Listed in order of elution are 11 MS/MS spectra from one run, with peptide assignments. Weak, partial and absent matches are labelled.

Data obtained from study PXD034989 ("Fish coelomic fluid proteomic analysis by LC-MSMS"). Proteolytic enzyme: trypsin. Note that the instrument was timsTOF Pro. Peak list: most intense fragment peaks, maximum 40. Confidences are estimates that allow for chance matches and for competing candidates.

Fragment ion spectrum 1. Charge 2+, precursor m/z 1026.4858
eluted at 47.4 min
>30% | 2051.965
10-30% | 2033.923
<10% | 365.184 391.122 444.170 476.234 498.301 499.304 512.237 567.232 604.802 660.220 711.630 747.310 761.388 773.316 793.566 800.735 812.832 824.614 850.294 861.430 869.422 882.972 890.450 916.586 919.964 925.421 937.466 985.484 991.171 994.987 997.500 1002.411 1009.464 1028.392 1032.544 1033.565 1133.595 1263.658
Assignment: DEAQSM[Oxidation]IQTGYNTVLTHK
Certainty: very likely, 90%
Lower-ranked matches: none found
Formula: C86H138N24O32S
Assigned peaks: b4 (444.170) | y4 (498.301) | b6-H2O (660.220) | y13++ (761.388) | b7-H2O (773.316) | b9-H2O (1002.411) | y9 (1032.544) | y10 (1133.595) | precursor (2051.965)

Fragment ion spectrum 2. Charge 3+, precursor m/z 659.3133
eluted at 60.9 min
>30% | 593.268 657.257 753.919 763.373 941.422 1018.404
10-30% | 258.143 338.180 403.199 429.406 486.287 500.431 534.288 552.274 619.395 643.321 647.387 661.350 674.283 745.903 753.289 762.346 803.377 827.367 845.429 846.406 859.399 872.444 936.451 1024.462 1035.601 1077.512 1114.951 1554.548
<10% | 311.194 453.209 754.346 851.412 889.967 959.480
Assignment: KEYLLEC[Carbamidomethyl]VNGIGM[Oxidation]DYR
Certainty: near certain, 99%
Lower-ranked matches: none found
Formula: C85H134N22O28S2
Assigned peaks: b2 (258.143) | y2 (338.180) | b3-H2O (403.199) | y3 (453.209) | b4 (534.288) | y5-CH4SO (593.268) | b5 (647.387) | y5 (657.257) | b13++ (762.346) | y7-CH4SO (763.373) | y7 (827.367) | b7 (936.451) | y8 (941.422)

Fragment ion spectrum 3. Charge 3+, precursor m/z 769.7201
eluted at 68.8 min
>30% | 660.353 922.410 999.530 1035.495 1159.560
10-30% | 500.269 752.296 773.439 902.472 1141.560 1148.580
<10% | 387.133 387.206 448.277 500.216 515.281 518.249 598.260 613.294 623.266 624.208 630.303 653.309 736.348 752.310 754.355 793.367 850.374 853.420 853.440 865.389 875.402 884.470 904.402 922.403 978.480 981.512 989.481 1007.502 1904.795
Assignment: GLKSEDYELIC[Carbamidomethyl]PELPDTTVK
Certainty: near certain, 99%
Lower-ranked matches: none found
Formula: C101H163N23O36S
Assigned peaks: C[Carbamidomethyl]PE internal (387.133) | LIC[Carbamidomethyl] internal (387.206) | y4 (448.277) | IC[Carbamidomethyl]PE internal (500.216) | y9++ (500.269) | b5 (515.281) | b9++ (518.249) | b6 (630.303) | PELPDT internal (653.309) | y6 (660.353) | y7 (773.439) | b7 (793.367) | y8-H2O (884.470) | y8 (902.472) | b8-H2O (904.402) | b8 (922.410) | y9-H2O (981.512) | y9 (999.530) | a9 (1007.502) | b9 (1035.495) | y10-H2O (1141.560) | b10 (1148.580) | y10 (1159.560)

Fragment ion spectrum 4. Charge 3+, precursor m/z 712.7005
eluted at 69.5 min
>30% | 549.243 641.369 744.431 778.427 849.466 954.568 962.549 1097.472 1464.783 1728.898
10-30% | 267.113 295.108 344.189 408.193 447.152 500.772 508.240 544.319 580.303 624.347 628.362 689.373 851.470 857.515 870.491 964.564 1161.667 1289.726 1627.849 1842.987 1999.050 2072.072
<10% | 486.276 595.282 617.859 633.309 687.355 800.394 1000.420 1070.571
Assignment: M[Oxidation]FLTYSSGASILAHPNALAR
Certainty: near certain, 99%
Lower-ranked matches: none found
Formula: C95H150N26O28S
Assigned peaks: a2 (267.113) | b2 (295.108) | b3 (408.193) | y5 (544.319) | y6-NH3 (624.347) | y6 (641.369) | y14++ (689.373) | y7 (778.427) | y8 (849.466) | y9 (962.549) | y15 (1464.783) | y16 (1627.849) | y17 (1728.898)

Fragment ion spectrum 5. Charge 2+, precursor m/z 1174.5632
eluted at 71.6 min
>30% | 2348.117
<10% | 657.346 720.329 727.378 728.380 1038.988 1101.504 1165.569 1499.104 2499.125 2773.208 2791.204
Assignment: ASLPGMVAEDGPNLYISDAYHK
Certainty: toss-up, 60%
Lower-ranked matches: anything else [toss-up, 40%]
Assigned peaks: y6 (720.329) | b8 (727.378) | y19++ (1038.988) | b21++ (1101.504) | precursor-H2O++ (1165.569) | precursor (2348.117)

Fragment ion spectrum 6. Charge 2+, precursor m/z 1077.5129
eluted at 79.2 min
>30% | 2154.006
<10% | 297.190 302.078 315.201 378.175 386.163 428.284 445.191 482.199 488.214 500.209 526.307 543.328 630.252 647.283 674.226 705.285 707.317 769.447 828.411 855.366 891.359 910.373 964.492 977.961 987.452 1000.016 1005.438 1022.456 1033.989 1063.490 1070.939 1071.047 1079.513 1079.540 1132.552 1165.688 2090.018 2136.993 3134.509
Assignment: SPNSNFFDITM[Oxidation]DNLNLPAK
Certainty: very likely, 90%
Lower-ranked matches: none found
Formula: C94H144N24O32S
Assigned peaks: y3-H2O (297.190) | y3 (315.201) | b4 (386.163) | y4 (428.284) | b5-H2O (482.199) | b5 (500.209) | b6-NH3 (630.252) | b6 (647.283) | y7 (769.447) | b8-H2O (891.359) | b9-NH3 (1005.438) | b9 (1022.456) | y18++ (1033.989) | y10 (1132.552) | precursor (2154.006)

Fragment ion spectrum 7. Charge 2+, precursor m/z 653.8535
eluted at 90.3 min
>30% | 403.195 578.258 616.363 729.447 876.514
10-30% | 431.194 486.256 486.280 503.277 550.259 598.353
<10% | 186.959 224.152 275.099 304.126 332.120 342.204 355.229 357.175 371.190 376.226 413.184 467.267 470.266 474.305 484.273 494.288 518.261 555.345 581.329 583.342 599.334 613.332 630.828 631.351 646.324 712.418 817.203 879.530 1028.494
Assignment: [Gln->pyro-Glu]-QYGVFLLQEVK
Certainty: near certain, 99%
Lower-ranked matches: none found
Formula: C63H95N13O17
Assigned peaks: b2 (275.099) | a3 (304.126) | b3 (332.120) | LLQ internal (355.229) | QEV internal (357.175) | LQE internal (371.190) | a4 (403.195) | b4-H2O (413.184) | b4 (431.194) | LLQE internal (484.273) | y4-NH3 (486.256) | y4 (503.277) | b5 (578.258) | y5-H2O (598.353) | y5-NH3 (599.334) | y5 (616.363) | y6-NH3 (712.418) | y6 (729.447) | y7 (876.514)

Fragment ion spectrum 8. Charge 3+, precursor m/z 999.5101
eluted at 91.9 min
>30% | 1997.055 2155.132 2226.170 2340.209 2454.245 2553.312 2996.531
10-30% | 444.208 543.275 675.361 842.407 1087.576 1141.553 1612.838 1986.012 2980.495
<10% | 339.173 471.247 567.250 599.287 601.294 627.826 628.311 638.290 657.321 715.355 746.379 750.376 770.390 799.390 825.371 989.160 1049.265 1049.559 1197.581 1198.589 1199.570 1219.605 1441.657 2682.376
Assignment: SVEQVNNAGIELYVLAVGNQVNEMHLR
Certainty: very likely, 90%
Lower-ranked matches: none found
Formula: C129H210N38O42S
Assigned peaks: b4 (444.208) | b5 (543.275) | y10++ (599.287) | b6 (657.321) | y6 (799.390) | b8-NH3 (825.371) | b8 (842.407) | y18++ (1049.559) | b11 (1141.553) | y10 (1197.581) | y10 isotope (1198.589) | b15-NH3 (1612.838) | y19 (2155.132) | y20 (2226.170) | y21 (2340.209) | y22 (2454.245) | y23 (2553.312) | precursor (2996.531)

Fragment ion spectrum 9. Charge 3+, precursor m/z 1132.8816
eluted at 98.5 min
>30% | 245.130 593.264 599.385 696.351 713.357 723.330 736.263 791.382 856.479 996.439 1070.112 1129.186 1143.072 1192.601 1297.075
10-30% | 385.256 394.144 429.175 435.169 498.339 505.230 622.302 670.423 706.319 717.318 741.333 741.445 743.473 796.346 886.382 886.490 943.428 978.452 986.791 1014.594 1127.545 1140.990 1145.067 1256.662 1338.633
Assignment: AFEFDIYQTPFMVGAAGSAYM[Oxidation]INDAATILPR
Certainty: toss-up, 50%
Lower-ranked matches: AFEFDIYQTPFM[Oxidation]VGAAGSAYMINDAATILPR [long shot, 10%]; anything else [toss-up, 40%]
Assigned peaks, taking the likeliest candidate: y3 (385.256) | y4 (498.339) | EFDI internal (505.230) | y5 (599.385) | y6 (670.423) | b6 (723.330) | y8 (856.479) | b7 (886.382) | b8-H2O (996.439)

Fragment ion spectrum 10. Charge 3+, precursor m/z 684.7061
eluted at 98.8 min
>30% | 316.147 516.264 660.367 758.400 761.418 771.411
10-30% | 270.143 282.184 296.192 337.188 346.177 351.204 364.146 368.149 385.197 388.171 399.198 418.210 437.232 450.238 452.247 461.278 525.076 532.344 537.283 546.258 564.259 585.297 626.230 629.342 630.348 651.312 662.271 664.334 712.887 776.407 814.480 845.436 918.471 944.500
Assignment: TDVLSLFPATFVTATMIPK
Certainty: very likely, 90%
Lower-ranked matches: none found
Formula: C96H154N20O27S
Assigned peaks: PAT internal (270.143) | b3 (316.147) | TMI internal (346.177) | b5 (516.264) | b6 (629.342) | y12-NH3++ (630.348) | y6 (660.367) | b7-H2O (758.400) | y7 (761.418) | b7 (776.407) | b9 (944.500)

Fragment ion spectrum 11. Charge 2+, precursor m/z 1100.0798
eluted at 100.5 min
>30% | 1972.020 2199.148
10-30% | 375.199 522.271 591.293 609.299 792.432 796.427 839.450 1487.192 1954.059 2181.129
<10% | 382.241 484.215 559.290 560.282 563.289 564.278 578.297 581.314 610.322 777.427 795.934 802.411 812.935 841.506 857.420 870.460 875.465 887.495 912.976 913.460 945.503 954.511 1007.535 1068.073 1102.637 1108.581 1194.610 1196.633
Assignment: NIFFSPVSISMALSM[Oxidation]LAVGAK
Certainty: very likely, 90%
Lower-ranked matches: none found
Formula: C100H163N23O28S2
Assigned peaks: b3 (375.199) | b4 (522.271) | b5-H2O (591.293) | b5 (609.299) | y8 (792.432) | y16++ (795.934) | y17++ (839.450) | y9-CH4SO (841.506) | y9-H2O (887.495) | y18++ (912.976) | precursor-CH4SO++ (1068.073) | y12 (1194.610) | y19 (1972.020) | precursor (2199.148)